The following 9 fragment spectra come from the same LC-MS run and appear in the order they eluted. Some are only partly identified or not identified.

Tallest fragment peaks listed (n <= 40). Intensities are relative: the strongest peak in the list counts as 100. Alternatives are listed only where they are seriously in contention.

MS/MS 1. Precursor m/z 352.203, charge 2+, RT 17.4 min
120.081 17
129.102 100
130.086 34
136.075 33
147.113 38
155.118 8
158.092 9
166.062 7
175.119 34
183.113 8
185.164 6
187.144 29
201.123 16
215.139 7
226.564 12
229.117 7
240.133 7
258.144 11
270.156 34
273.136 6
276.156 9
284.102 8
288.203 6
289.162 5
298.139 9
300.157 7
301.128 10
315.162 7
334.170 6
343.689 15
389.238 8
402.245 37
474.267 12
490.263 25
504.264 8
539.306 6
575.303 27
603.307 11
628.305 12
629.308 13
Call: KGEISLG
Certainty: low, 50%
Assigned peaks: y6 at 575.303 | precursor-NH3++ at 343.689 | b5++ at 258.144 | y3 at 276.156 | b3-NH3 at 298.139 | y4 at 389.238 | b3 at 315.162

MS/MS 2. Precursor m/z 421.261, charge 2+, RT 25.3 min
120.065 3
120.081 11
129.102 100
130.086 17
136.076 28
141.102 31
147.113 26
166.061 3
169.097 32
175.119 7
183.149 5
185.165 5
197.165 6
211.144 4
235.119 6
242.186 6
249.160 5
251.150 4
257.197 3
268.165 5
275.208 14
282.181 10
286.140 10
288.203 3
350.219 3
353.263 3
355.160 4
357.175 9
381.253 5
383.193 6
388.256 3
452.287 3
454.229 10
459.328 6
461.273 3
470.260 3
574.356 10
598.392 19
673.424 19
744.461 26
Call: PAVDAIKK
Certainty: very high, 99%
Modifications: none | Theoretical neutral mass: 840.5069 Da | Termini: one end was not made by the enzyme | Residues the ladder does not order: none
Assigned peaks: y1-H2O at 129.102 | b2 at 169.097 | a2 at 141.102 | y7 at 744.461 | y1 at 147.113 | y6 at 673.424 | y1-NH3 at 130.086 | y2 at 275.208 | b5 at 454.229 | internal-AVD at 286.140 | y5 at 574.356 | internal-AVDA at 357.175 | internal-IK at 242.186 | b4 at 383.193 | y4 at 459.328 | b3 at 268.165 | y2-H2O at 257.197

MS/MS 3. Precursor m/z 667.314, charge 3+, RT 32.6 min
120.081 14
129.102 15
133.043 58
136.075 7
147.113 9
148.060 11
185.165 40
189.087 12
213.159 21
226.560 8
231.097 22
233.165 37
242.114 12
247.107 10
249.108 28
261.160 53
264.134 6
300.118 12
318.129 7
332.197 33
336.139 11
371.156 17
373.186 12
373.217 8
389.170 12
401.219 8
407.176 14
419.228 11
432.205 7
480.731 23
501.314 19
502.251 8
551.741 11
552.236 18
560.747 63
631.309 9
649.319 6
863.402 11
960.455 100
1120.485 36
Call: QYNTTEGDDELAKQM[+15.9949]IK
Certainty: low, 50%
Assigned peaks: y5++ at 332.197 | y1-H2O at 129.102 | y1 at 147.113 | immonium Y at 136.075 | a2 at 264.134

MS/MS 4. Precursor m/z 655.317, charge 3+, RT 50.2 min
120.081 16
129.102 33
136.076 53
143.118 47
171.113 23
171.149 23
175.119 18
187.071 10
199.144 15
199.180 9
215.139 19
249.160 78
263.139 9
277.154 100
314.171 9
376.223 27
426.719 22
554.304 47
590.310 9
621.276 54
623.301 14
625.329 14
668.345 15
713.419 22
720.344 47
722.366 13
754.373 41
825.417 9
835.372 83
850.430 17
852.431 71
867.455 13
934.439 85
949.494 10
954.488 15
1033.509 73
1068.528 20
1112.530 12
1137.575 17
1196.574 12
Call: KYDLSFATGEPSNPNAPR
Certainty: high, 85%
Modifications: none | Theoretical neutral mass: 1962.9436 Da | Termini: one end was not made by the enzyme | Residues the ladder does not order: K1-F6, T8-E10, P11-S12, P14-P17
Assigned peaks: y8 at 852.431 | immonium Y at 136.076 | y5 at 554.304 | b6 at 754.373 | y8++ at 426.719 | y1 at 175.119 | immonium F at 120.081 | y6 at 668.345 | b10 at 1112.530 | b7 at 825.417

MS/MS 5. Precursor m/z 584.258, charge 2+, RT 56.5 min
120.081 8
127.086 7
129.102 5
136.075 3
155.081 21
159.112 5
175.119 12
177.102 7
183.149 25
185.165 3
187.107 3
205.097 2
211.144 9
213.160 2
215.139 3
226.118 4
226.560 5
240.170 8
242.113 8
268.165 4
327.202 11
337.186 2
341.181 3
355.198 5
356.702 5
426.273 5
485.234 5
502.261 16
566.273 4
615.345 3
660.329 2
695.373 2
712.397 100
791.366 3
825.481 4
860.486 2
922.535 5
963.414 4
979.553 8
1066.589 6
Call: GFGDMELGEGR
Certainty: moderate, 70%
Assigned peaks: y1 at 175.119 | immonium F at 120.081 | a2 at 177.102 | y9 at 963.414 | y7 at 791.366 | y6 at 660.329 | b2 at 205.097

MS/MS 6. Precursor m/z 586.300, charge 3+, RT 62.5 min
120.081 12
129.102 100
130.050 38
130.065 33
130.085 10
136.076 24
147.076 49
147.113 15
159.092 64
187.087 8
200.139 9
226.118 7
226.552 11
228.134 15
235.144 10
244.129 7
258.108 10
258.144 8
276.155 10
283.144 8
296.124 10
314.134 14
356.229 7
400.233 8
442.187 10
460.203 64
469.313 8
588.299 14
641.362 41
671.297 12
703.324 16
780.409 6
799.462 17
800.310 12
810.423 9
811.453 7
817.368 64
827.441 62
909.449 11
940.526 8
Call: KINIGDWINDKPSEQ
Certainty: very high, 99%
Modifications: none | Theoretical neutral mass: 1755.8792 Da | Termini: one end was not made by the enzyme | Residues the ladder does not order: K1-N3, G5-D6, P12-E14
Assigned peaks: immonium W at 159.092 | y4 at 460.203 | y7 at 817.368 | b7 at 827.441 | y1 at 147.076 | b6 at 641.362 | y1-NH3 at 130.050 | y6 at 703.324 | internal-IN at 228.134 | internal-PSE at 314.134 | y5 at 588.299 | y2-H2O at 258.108 | internal-PSE-H2O at 296.124 | internal-IN-CO at 200.139 | b4 at 469.313 | b8 at 940.526 | internal-DK at 244.129 | b3 at 356.229

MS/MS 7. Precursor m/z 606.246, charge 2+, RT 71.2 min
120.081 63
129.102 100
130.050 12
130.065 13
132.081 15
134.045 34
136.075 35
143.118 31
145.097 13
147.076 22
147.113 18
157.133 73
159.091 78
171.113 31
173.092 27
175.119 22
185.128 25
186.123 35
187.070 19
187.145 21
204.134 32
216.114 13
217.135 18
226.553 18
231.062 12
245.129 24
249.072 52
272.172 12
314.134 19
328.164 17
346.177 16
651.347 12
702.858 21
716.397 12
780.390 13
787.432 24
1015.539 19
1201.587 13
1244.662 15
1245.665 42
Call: WSDGTPFTADD
Certainty: low, 60%
Assigned peaks: immonium W at 159.091 | immonium F at 120.081 | y2 at 249.072 | y1 at 134.045 | internal-TPF-H2O at 328.164 | internal-TPF at 346.177 | y2-H2O at 231.062

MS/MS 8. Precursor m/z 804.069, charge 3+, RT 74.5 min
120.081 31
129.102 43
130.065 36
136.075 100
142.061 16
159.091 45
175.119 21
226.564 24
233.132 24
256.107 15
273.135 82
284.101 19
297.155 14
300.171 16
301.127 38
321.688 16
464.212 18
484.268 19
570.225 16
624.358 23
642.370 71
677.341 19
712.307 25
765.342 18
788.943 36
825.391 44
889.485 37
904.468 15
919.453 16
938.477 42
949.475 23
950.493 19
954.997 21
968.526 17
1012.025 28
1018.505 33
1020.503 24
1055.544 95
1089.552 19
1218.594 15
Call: NWSNMSNPAQVTIPIDPDRVR
Certainty: high, 90%
Modifications: none | Theoretical neutral mass: 2409.1859 Da | Termini: one end was not made by the enzyme | Residues the ladder does not order: N1-W2, S6-N7, P8-I13, P14-D16, P17-V20
Assigned peaks: y19++ at 1055.544 | a2 at 273.135 | y5 at 642.370 | immonium W at 159.091 | b2 at 301.127 | y16++ at 889.485 | y14++ at 788.943 | y18++ at 1012.025 | y5-H2O at 624.358 | y1 at 175.119 | y17++ at 954.997 | y8++ at 484.268 | b2-NH3 at 284.101 | y8-NH3 at 950.493 | y5++ at 321.688 | internal-PAQ at 297.155

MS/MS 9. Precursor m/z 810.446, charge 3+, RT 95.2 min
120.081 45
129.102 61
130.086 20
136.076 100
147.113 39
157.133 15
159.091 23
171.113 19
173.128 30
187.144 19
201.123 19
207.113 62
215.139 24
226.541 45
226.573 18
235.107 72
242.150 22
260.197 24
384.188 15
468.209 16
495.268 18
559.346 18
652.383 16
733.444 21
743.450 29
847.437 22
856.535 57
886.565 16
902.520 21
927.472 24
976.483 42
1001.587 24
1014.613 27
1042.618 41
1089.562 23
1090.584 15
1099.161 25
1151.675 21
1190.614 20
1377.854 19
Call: KLVGMTIIPTGQTIEDEIETLK
Certainty: high, 90%
Modifications: none | Theoretical neutral mass: 2428.3135 Da | Termini: one end was not made by the enzyme | Residues the ladder does not order: K1-I7, P9-Q12, D16-T20
Assigned peaks: y1-H2O at 129.102 | b8 at 856.535 | y8 at 976.483 | y1 at 147.113 | b7 at 743.450 | y2 at 260.197 | y9 at 1089.562 | y7 at 847.437 | y10 at 1190.614 | y1-NH3 at 130.086 | internal-PTGQ at 384.188

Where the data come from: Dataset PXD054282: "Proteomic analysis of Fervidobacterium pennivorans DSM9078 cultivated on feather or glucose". The biological material was derived from Fervidobacterium pennivorans DSM 9078. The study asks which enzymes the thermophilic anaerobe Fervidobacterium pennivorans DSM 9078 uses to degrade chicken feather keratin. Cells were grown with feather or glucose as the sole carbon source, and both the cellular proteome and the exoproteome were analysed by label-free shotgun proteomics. Recorded for this sample: strain: DSM 9078; genome: CP003260. The digestion used trypsin. MS instrument: Orbitrap Exploris 480.